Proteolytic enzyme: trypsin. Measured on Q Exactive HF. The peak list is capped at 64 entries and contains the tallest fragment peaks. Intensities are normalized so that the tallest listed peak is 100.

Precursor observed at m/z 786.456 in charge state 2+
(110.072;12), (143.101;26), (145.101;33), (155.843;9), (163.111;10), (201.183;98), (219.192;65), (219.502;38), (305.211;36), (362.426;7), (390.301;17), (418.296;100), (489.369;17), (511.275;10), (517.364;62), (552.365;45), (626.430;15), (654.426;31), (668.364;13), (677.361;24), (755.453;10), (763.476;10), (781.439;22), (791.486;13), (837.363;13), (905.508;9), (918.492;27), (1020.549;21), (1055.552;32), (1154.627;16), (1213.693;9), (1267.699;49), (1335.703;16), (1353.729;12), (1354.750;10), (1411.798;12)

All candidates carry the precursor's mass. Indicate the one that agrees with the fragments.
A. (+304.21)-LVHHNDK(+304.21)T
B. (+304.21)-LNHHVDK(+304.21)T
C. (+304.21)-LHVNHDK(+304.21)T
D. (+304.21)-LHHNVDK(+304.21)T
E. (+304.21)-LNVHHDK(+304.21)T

Candidate A. Tally of matched b and y ions: 10 for A, 5 for B, 7 for C, 5 for D and 5 for E.

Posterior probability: 0.99
Fragment annotation: 110.072 imm H | 305.211 intact tag | 390.301 a1 | 418.296 b1 | 489.369 a2 | 517.364 b2 | 552.365 y2 | 626.430 a3 | 654.426 b3 | 781.439 y4 | 791.486 b4 | 918.492 y5 | 1020.549 b6 | 1055.552 y6 | 1154.627 y7